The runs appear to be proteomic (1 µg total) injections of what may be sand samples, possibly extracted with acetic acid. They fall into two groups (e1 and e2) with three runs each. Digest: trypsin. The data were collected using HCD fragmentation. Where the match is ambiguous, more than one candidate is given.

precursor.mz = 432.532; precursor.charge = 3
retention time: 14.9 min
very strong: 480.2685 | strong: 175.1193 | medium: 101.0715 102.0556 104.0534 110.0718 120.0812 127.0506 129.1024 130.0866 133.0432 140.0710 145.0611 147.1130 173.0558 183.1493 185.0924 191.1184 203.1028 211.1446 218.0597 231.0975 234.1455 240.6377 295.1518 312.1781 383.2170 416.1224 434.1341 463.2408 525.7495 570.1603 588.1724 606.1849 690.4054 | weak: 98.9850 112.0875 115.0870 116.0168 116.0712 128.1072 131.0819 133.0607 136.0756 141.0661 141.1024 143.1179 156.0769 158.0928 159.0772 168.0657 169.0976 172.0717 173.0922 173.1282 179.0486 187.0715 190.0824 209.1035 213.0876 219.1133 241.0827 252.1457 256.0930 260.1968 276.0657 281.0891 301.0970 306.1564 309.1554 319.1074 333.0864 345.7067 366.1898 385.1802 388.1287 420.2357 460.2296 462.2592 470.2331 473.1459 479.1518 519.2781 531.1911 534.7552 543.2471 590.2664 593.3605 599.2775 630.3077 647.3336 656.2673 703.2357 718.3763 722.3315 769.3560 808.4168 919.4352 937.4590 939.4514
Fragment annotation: 175.1193 -> y1; 312.1781 -> y2; 383.2170 -> y3; 480.2685 -> y4; 240.6377 -> y4^2; 690.4054 -> y6; 345.7067 -> y6^2; 173.0558 -> b2; 333.0864 -> b3; 606.1849 -> b6; 703.2357 -> b7; 158.0928 -> y1-NH3; 295.1518 -> y2-NH3; 366.1898 -> y3-NH3; 462.2592 -> y4-H2O; 463.2408 -> y4-NH3; 473.1459 -> b5-H2O; 588.1724 -> b6-H2O; 145.0611 -> a2; 131.0819 -> internal GT-CO; 141.0661 -> internal GT-H2O; 141.1024 -> internal PA-CO; 159.0772 -> internal GT; 169.0976 -> internal PA; 183.1493 -> internal PL-CO; 185.0924 -> internal DP-CO; 209.1035 -> internal AH; 211.1446 -> internal PL; 213.0876 -> internal DP; 218.0597 -> internal C(+57.02)G; 276.0657 -> internal DC(+57.02); 301.0970 -> internal C(+57.02)GT-H2O; 306.1564 -> internal PAH; 319.1074 -> internal C(+57.02)GT; 434.1341 -> internal DC(+57.02)GT; 110.0718 -> imm(H); 112.0875 -> imm(R-NH3); 133.0432 -> imm(C(cam))
Peptide call: GDC(+57.02)GTDPLPAHR
Confidence in the match: confident
Modified residues: carbamidomethylation on C3 | Chemical formula: C52H82N18O19S | Monoisotopic mass: 1294.5724 Da | Bonds covered: 8 of 11 | Neutral mass: 1294.574 Da